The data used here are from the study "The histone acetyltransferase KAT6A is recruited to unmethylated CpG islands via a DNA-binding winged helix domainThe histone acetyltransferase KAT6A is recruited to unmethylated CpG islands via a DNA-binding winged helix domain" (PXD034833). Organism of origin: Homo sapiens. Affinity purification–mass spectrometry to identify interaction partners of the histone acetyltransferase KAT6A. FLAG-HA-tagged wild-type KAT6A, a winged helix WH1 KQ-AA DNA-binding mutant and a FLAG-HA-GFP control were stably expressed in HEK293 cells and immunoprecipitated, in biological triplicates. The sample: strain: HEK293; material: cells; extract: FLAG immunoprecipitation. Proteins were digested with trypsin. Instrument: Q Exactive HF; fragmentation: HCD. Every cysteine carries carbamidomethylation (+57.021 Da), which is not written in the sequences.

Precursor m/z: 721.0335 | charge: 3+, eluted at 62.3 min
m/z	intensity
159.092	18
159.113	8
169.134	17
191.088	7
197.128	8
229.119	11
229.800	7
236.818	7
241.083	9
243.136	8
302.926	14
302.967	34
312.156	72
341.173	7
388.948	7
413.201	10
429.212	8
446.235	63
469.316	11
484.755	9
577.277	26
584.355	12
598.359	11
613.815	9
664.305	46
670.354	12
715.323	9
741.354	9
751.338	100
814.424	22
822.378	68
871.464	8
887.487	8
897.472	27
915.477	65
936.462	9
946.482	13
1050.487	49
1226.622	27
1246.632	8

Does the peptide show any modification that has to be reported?
No reportable modification.

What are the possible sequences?
GGLKIESETPVDLASSMPSSR, probability 99%

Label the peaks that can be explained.
  169.13 PV-CO internal
  197.13 PV internal
  229.12 DL internal
  243.14 IE internal
  312.16 PVD internal
  413.20 TPVD internal
  429.21 y(4)-NH3
  446.24 y(4)
  469.32 b(5)
  577.28 y(5)
  598.36 b(6)
  613.82 b(12)^2+
  664.31 y(6)
  670.35 b(13)^2+
  751.34 y(7)
  814.42 b(8)
  822.38 y(8)
  887.49 a(9)
  897.47 b(9)-H2O
  915.48 b(9)
  1050.49 y(10)
  1226.62 b(12)

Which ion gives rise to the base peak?
Ion: y(7). m/z: 751.338. Corresponds to the last 7 residues (SSMPSSR), charge 1+.

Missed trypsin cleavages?
1: after K4.

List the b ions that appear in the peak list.
b5, b6, b8, b9, b12 and b13.